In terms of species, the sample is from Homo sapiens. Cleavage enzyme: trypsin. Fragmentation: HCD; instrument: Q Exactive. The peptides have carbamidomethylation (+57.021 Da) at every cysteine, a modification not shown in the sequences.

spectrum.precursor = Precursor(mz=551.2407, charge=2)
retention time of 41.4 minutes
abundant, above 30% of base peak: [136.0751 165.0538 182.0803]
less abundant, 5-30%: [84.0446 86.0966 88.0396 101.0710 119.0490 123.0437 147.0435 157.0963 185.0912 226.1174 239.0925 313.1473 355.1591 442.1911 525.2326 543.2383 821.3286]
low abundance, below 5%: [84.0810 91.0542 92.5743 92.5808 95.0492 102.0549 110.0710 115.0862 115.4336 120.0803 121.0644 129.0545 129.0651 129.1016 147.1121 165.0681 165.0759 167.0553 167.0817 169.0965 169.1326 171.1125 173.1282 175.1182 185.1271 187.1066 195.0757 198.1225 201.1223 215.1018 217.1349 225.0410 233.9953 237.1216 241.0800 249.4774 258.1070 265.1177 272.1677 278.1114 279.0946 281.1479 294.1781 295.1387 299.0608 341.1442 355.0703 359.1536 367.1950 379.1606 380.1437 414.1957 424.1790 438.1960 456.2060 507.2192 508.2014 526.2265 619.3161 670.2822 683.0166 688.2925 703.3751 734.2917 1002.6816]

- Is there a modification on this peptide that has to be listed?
  No reportable modification.

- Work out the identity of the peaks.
  182.0803: y1 +Y, 281.1479: y2 +V, 185.0912: b2 +SP, 313.1473: b3 +Q, 442.1911: b4 +E, 543.2383: b5 +T, 821.3286: b7 +YD, 167.0817: b2-H2O, 295.1387: b3-H2O, 424.1790: b4-H2O, 525.2326: b5-H2O, 688.2925: b6-H2O, 157.0963: a2, 414.1957: a4, 187.1066: internal DV-CO, 198.1225: internal PQ-CO, 215.1018: internal DV, 226.1174: internal PQ, 237.1216: internal TY-CO, 258.1070: internal QE, 265.1177: internal TY, 279.0946: internal YD, 341.1442: internal QET-H2O, 355.1591: internal PQE, 359.1536: internal QET, 380.1437: internal TYD, 456.2060: internal PQET, 734.2917: internal PQETYD, 84.0446: imm(E-H2O), 88.0396: imm(D), 101.0710: imm(Q), 102.0549: imm(E), 136.0751: imm(Y)

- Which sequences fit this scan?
  1) SPQETYDVY (confidence 0.99)